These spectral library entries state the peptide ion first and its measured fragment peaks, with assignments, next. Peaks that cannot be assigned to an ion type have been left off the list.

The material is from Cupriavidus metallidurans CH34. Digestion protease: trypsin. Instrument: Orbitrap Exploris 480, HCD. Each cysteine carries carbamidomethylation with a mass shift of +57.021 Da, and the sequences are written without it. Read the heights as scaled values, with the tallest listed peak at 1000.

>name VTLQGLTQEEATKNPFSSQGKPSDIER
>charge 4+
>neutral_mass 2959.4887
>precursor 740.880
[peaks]
212.103 = 68 [NP internal]
215.139 = 117 [TL internal]
230.114 = 120 [TQ internal]
230.150 = 62 [TK internal]
242.150 = 204 [LQ internal]
254.149 = 45 [GLT-18 internal]
272.161 = 64 [GLT internal]
296.197 = 232 [b3-18]
299.171 = 197 [LQG internal]
343.196 = 54 [TLQ internal]
358.683 = 67 [y6^2+]
400.218 = 53 [y3-17]
417.247 = 188 [y3]
558.782 = 53 [y10^2+]
602.303 = 85 [y11^2+]
619.302 = 59 [y5]
716.357 = 1000 [y6]
724.359 = 240 [y13^2+]
781.389 = 114 [y14^2+]
783.720 = 137 [y21^3+]
840.421 = 160 [y23^3+]
844.451 = 62 [y7]
845.438 = 98 [y15^2+]
895.959 = 101 [y16^2+]
901.474 = 277 [y8]
931.475 = 164 [y17^2+]
996.004 = 128 [y18^2+]
1029.525 = 68 [y9]
1060.527 = 154 [y19^2+]
1116.025 = 66 [y20-17^2+]
1116.549 = 222 [y10]
1166.555 = 48 [y21-17^2+]
1175.075 = 106 [y21^2+]
1203.596 = 212 [y11]
1260.126 = 74 [y23^2+]
1350.661 = 48 [y12]
1447.719 = 267 [y13]
1561.771 = 92 [y14]
END
Confidence in the match: 0.99

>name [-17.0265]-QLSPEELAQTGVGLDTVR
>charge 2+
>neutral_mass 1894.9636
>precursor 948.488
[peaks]
175.119 = 327 [y1]
274.188 = 53 [y2]
314.134 = 81 [SPE internal]
338.134 = 74 [PEE-18 internal]
356.145 = 1000 [PEE internal]
375.234 = 242 [y3]
387.189 = 86 [GLDT internal]
443.176 = 114 [SPEE internal]
469.227 = 244 [PEEL internal]
490.265 = 149 [y4]
538.251 = 208 [b5]
540.265 = 139 [PEELA internal]
660.367 = 404 [y6]
667.296 = 260 [b6]
759.438 = 70 [y7]
780.368 = 61 [b7]
816.458 = 347 [y8]
917.504 = 333 [y9]
918.507 = 346 [y9 M+1]
1027.540 = 62 [y10-18]
1028.543 = 111 [y10-17]
1029.541 = 119 [y10-17 M+1]
1045.569 = 274 [y10]
1046.566 = 352 [y10 M+1]
1098.585 = 71 [y11-18]
1116.600 = 522 [y11]
1117.600 = 628 [y11 M+1]
1229.686 = 178 [y12]
1358.749 = 53 [y13]
END
Confidence in the match: 0.99

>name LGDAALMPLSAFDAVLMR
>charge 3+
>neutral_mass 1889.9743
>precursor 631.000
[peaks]
159.076 = 173 [SA internal]
171.113 = 208 [b2]
175.119 = 621 [y1]
183.149 = 543 [PL-28 internal]
201.124 = 167 [LS internal]
211.142 = 314 [PL internal]
280.165 = 216 [PLS-18 internal]
286.139 = 227 [b3]
298.177 = 284 [PLS internal]
306.158 = 214 [y2]
315.132 = 258 [GDAA internal]
400.218 = 159 [a5]
419.243 = 436 [y3]
428.213 = 397 [b5]
518.311 = 510 [y4]
541.297 = 298 [b6]
589.344 = 1000 [y5]
672.342 = 199 [b7]
704.377 = 897 [y6]
851.443 = 768 [y7]
1009.509 = 953 [y9]
1219.663 = 321 [y11]
END
Confidence in the match: 0.99